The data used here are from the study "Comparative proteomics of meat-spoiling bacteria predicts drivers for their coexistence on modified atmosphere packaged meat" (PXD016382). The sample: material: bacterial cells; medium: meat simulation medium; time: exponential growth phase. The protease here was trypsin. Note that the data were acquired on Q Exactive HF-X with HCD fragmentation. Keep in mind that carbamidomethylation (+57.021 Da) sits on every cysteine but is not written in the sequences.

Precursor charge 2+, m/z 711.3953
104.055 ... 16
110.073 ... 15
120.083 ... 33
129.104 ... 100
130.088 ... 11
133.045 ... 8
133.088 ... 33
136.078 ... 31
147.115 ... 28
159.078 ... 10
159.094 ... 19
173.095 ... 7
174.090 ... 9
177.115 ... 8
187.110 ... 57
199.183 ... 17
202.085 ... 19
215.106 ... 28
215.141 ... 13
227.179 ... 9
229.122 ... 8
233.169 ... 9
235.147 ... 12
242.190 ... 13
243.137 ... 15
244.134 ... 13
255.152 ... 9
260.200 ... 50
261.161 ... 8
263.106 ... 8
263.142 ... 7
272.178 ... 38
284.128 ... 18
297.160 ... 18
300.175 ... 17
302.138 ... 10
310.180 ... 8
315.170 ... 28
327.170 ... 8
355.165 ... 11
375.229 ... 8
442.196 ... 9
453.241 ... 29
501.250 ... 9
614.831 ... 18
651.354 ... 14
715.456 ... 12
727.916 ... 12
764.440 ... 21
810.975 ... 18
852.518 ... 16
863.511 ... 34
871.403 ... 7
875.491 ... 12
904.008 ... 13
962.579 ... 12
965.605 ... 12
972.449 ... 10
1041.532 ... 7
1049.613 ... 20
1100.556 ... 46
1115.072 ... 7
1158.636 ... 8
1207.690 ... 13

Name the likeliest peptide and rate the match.
DVSASVVLNNLYK
Confidence: near certain

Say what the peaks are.
147.115 y1, 310.180 y2, 651.354 y5, 764.440 y6, 863.511 y7, 962.579 y8, 1049.613 y9, 1207.690 y11, 215.106 b2, 302.138 b3, 129.104 y1-H2O, 130.088 y1-NH3, 284.128 b3-H2O, 355.165 b4-H2O, 442.196 b5-H2O, 187.110 a2, 136.078 imm. Y
Another precursor seems to contribute: NSIWLFDCGEGTQQQILHTTLKPR, charge 4, m/z 711.37; its peaks: 202.085 b2, 272.178 y2, 315.170 b3, 501.250 b4, 715.456 y6, 852.518 y7, 965.605 y8